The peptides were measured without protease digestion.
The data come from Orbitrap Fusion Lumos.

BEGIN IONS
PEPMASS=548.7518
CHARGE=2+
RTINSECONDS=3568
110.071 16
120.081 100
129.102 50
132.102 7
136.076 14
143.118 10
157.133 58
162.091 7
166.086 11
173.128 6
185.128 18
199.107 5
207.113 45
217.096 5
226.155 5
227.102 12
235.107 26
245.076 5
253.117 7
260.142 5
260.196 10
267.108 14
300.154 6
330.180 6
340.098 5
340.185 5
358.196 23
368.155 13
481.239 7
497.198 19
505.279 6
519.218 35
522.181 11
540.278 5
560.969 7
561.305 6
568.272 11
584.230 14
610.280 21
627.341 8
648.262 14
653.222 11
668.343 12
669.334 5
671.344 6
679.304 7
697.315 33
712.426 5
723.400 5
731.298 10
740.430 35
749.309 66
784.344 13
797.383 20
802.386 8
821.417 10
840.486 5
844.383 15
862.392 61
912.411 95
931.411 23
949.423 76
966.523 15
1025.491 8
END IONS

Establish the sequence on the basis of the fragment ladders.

The precursor m/z of 548.7518 at charge 2+ translates to a neutral mass of 1095.489 Da.

y ladder (C-terminus first), start = water + proton (19.018):
y1 166.086: +147.068 = F
y2 253.117: +87.031 = S
y4 519.218: +266.101 = a gap, perhaps E + H
y5 648.262: +129.044 = E
y6 749.309: +101.047 = T
y7 862.392: +113.083 = L/I
y8 949.423: +87.031 = S
End of the y ladder to MH+: 147.07 = F

b series from the N-terminal end, starting value H+ (1.007):
b2 235.107: +234.100 = a gap, perhaps A + Y, or F + S, or H + P
b? 844.383: +609.276 = residues not identified by this step
b? 931.411: +87.028 = S
From the end of the b ladder to the whole peptide (MH+, less water): 147.07 = F

These singly charged ions give only part of the sequence: FSLTE[266.101]SF. Mass does not tell L from I, so L stands for either.

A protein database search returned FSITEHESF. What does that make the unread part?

- HE: calculated 266.102, observed 266.101
The peptide's calculated mass is 1095.487 Da.

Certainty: 0.99
Fragment assignments: 110.07 = imm H; 120.08 = imm F; 166.09 = y1; 207.11 = a2; 217.10 = b2-18; 235.11 = b2; 253.12 = y2; 267.11 = EH internal; 330.18 = b3-18; 368.16 = TEH internal; 481.24 = ITEH internal; 497.20 = TEHE internal; 519.22 = y4; 648.26 = y5; 731.30 = y6-18; 749.31 = y6; 844.38 = b7; 862.39 = y7; 931.41 = b8; 949.42 = y8